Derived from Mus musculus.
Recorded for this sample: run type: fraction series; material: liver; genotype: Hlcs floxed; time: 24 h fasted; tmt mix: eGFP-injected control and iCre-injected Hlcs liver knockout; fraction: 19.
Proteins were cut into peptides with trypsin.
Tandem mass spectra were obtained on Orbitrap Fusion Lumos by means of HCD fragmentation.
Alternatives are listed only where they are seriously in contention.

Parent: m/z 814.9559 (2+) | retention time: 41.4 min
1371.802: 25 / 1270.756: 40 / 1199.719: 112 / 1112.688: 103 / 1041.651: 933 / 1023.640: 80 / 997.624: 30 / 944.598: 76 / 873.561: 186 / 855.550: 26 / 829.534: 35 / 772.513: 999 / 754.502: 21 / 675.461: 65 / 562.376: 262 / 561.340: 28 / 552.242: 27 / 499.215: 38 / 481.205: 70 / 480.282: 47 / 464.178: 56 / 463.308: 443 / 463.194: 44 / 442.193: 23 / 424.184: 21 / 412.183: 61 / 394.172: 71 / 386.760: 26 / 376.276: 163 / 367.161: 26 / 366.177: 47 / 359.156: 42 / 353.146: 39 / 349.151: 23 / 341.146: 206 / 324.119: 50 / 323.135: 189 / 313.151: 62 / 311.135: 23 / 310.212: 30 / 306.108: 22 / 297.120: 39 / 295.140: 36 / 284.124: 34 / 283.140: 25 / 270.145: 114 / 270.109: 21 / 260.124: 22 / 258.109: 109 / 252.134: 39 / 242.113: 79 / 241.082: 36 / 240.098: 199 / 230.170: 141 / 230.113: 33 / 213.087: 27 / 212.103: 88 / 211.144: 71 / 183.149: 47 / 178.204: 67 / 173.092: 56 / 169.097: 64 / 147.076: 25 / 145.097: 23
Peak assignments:
ion	m/z
y1+ +K[+229.1629]	376.276
y2+ +S	463.308
y3+ +V	562.376
y4+ +L	675.461
y5+ +P	772.513
y6+ +T	873.561
y7+ +A	944.598
y8+ +P	1041.651
y9+ +A	1112.688
y10+ +S	1199.719
y11+ +A	1270.756
y12+ +T	1371.802
b2+ +EQ	258.109
b3+ +T	359.156
y5-H2O+	754.502
y6-H2O+	855.550
y8-H2O+	1023.640
b2-H2O+	240.098
b2-NH3+	241.082
b3-H2O+	341.146
b4-H2O+	412.183
b5-H2O+	499.215
a2+	230.113
int. TA-CO	145.097
int. AP	169.097
int. TA	173.092
int. PL-CO	183.149
int. PL	211.144
int. TAS-H2O	242.113
int. PAT-H2O	252.134
int. TAS	260.124
int. PAT	270.145
int. PLV	310.212
int. PATPL	480.282
cleaved tag	230.170
Sequence: EQTASAPATPLVSK[+229.1629] (near certain)
Elemental formula: C68[13C]4H122N17[15N]O24; Monoisotopic mass: 1627.8984 Da; Matched intensity: 80%; Cleavages seen: 12 of 13; Protein: Cordon-bleu protein-like 1 (Cobll1, Q3UMF0); Species: Mus musculus